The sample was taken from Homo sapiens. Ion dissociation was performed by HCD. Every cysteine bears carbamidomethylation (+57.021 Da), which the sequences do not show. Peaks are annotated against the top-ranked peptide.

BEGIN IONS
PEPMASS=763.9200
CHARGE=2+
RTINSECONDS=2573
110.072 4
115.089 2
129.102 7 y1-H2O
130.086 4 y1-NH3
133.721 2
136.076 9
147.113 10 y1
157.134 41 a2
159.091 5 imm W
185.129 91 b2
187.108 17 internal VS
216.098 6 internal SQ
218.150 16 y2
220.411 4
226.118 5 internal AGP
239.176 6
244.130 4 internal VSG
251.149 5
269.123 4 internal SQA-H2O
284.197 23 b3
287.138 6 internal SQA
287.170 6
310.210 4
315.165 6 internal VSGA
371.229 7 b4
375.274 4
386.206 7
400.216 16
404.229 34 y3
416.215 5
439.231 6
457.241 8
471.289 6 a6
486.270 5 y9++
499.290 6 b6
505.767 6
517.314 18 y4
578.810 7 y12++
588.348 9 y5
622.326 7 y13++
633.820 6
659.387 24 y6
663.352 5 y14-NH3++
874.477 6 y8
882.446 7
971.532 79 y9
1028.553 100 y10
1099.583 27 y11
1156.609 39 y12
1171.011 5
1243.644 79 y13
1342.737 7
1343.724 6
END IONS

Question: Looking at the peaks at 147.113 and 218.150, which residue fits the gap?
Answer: The difference is 71.037, which corresponds to alanine (A), residue mass 71.037.

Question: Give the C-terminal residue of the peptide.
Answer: K, lysine.

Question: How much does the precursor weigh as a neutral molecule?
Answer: Using (m/z − 1.00728) × 2, the mass is 1525.825 Da.

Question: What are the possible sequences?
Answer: ALVSGAGPSQAALWAK
Assignment confidence: very strong

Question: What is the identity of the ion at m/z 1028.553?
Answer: Ion y10 is the peak at m/z 1028.553: the last 10 residues (GPSQAALWAK), charge 1+.

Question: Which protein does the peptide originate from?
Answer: Nicotinate-nucleotide pyrophosphorylase [carboxylating] (QPRT, Q15274), residues 34 to 49.